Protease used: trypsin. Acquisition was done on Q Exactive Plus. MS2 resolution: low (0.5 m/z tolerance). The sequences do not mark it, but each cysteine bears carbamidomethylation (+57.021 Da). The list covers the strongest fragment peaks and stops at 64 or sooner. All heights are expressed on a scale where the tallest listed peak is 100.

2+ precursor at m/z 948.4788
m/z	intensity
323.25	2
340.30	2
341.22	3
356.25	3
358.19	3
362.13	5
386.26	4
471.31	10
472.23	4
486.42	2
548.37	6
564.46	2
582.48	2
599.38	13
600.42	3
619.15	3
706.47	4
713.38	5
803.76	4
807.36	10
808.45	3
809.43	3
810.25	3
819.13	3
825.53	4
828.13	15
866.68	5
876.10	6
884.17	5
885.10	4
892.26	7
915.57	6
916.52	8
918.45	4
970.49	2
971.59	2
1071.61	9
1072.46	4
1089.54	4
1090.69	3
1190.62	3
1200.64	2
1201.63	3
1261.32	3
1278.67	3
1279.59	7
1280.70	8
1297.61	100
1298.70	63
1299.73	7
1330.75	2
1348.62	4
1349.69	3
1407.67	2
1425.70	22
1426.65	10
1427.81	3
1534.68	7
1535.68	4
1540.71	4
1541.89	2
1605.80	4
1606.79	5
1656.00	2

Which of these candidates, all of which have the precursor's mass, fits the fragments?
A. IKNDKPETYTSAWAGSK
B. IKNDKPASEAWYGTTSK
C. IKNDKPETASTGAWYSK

Option A, IKNDKPETYTSAWAGSK.

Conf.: almost certain
Assigned peaks:
356.25  b3
362.13  y4
471.31  b4
472.23  b4 iso1
548.37  y5
582.48  b5-NH3
599.38  b5
600.42  b5 iso1
619.15  y6
706.47  y7
713.38  y13^2
807.36  y8 or b7-H2O
825.53  b7
828.13  y15^2
970.49  y9
1071.61  y10 or b9-H2O
1089.54  b9
1090.69  b9 iso1
1190.62  b10
1200.64  y11
1279.59  y12-H2O
1280.70  y12-NH3
1297.61  y12
1298.70  y12 iso1
1330.75  b12-H2O
1348.62  b12
1349.69  b12 iso1
1407.67  y13-H2O
1425.70  y13
1426.65  y13 iso1
1534.68  b13
1535.68  b13 iso1
1540.71  y14
1541.89  y14 iso1
1605.80  b14
1606.79  b14 iso1